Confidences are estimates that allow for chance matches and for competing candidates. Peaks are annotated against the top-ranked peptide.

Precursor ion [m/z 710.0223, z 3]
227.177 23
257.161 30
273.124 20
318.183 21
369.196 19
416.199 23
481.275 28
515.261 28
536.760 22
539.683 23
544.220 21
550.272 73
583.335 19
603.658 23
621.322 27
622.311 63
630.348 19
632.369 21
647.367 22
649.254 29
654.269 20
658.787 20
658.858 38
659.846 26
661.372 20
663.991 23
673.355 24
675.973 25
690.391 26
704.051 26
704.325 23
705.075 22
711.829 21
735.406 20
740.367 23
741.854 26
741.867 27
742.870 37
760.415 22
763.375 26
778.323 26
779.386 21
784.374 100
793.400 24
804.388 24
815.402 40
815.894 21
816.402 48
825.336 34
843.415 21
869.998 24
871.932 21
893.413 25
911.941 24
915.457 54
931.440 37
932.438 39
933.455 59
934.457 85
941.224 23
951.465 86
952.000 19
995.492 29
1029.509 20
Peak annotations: 550.272 y5, 621.322 y6 +A, 784.374 y7 +Y, 931.440 y8 +F, 741.854 y13^2, 815.402 y14^2 +F, 871.932 y15^2 +L, 915.457 y16^2 +S, 481.275 b5-18, 911.941 b17-17^2, 932.438 y8 iso1
Ranked matches:
* NIASLFPDKNPFYAGFGNR, probability 0.90
Formula: C99H142N26O27
Matched intensity: 24%
Cleavages seen: 8 of 18
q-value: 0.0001
Neutral mass: 2127.045 Da
Order not shown by the fragments: N1-A3, P7-P11, G15-R19

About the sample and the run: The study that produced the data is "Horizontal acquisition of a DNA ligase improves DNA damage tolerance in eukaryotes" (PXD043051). The sample was sourced from Adineta vaga. Experimental condition: material: whole animal soluble protein extract. Proteins were cut into peptides with trypsin. MS instrument: timsTOF Pro.